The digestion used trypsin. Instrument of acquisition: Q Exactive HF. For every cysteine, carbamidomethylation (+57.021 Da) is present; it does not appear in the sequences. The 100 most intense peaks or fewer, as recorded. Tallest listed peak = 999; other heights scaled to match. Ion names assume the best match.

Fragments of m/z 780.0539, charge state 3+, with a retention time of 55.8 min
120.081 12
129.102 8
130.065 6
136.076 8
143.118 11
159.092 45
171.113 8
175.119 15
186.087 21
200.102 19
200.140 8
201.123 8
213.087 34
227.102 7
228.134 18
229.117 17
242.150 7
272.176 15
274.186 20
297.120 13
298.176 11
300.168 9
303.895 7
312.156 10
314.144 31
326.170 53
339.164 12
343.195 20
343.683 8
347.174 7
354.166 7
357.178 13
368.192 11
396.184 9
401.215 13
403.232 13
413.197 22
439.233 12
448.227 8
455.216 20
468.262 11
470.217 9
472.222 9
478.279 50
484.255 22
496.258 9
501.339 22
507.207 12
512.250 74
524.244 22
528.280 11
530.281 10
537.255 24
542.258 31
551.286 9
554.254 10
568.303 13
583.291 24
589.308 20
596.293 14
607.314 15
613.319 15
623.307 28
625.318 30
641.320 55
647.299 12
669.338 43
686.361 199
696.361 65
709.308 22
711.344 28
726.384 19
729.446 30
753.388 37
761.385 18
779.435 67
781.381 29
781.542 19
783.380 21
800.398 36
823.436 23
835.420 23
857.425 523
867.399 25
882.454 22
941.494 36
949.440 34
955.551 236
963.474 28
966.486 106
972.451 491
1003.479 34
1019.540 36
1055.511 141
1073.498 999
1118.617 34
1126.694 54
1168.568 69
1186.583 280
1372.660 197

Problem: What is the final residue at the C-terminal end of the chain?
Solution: R = arginine.

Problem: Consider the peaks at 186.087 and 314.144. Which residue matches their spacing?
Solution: Spacing 128.057 -> glutamine (Q), residue mass 128.059.

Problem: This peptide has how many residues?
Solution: Length: 20 residues.

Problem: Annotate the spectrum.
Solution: y1 = 175.119, y2 = 274.186, y3 = 403.232, y4 = 589.308, y5 = 686.361, y5++ = 343.683, y6 = 800.398, y7 = 857.425, y8 = 972.451, y9 = 1073.498, y9++ = 537.255, y10 = 1186.583, y11 = 1372.660, y16++ = 963.474, b2 = 186.087, b3 = 314.144, b5 = 542.258, b6 = 641.320, b9 = 966.486, y5-NH3 = 669.338, y6-NH3 = 783.380, y10-H2O = 1168.568, b3-NH3 = 297.120, b4-NH3 = 396.184, b5-H2O = 524.244, b6-H2O = 623.307, int(QV-CO) = 200.140, int(VE-CO) = 201.123, int(PD) = 213.087, int(QV) = 228.134, int(VE) = 229.117, int(IW-CO) = 272.176, int(IW) = 300.168, int(VPD) = 312.156, int(EVP) = 326.170, int(QVE-H2O) = 339.164, int(QVE) = 357.178, int(WLT) = 401.215, int(PDIW) = 512.250, int(DIWL) = 528.280, int(PDIWLT) = 726.384, imm W = 159.092

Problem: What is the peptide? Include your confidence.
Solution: GQQVEVPDIWLTDGNPWEVR 99%

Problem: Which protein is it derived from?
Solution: Alpha-1,4 glucan phosphorylase (PPAR00522_LOCUS10682, A0A7S0V133, Polytomella parva), residues 208 to 227.